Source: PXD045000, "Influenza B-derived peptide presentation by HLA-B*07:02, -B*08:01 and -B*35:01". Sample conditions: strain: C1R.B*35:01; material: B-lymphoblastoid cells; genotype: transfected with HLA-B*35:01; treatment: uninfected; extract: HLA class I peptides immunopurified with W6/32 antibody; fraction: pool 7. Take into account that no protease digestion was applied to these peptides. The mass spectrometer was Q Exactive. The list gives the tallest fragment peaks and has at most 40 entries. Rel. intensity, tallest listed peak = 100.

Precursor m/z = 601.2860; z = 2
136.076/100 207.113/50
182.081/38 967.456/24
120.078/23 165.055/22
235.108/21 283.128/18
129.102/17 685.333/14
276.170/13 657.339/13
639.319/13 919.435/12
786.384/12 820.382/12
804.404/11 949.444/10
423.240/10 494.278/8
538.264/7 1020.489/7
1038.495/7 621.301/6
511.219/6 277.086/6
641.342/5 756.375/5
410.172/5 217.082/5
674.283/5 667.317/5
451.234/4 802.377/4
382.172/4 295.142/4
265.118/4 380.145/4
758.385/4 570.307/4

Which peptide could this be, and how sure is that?
YAFKFFDTY 99%

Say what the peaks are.
y1 182.08; y2 283.13; y6 820.38; y7 967.46; y8 1038.50; b2 235.11; b3 382.17; b5 657.34; b6 804.40; b7 919.44; b8 1020.49; y2-H2O 265.12; y3-H2O 380.15; y5-H2O 674.28; y6-H2O 802.38; y7-H2O 949.44; a2 207.11; int DT 217.08; int FK 276.17; int FF 295.14; int FFD 410.17; int FKF 423.24; int AFKF 494.28; int FFDT 511.22; int KFFD 538.26; int FKFF 570.31; immonium Y 136.08

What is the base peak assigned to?
m/z: 136.076 | Ion: immonium Y | Description: the immonium ion of tyrosine

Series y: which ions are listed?
y1, y2, y6, y7 and y8.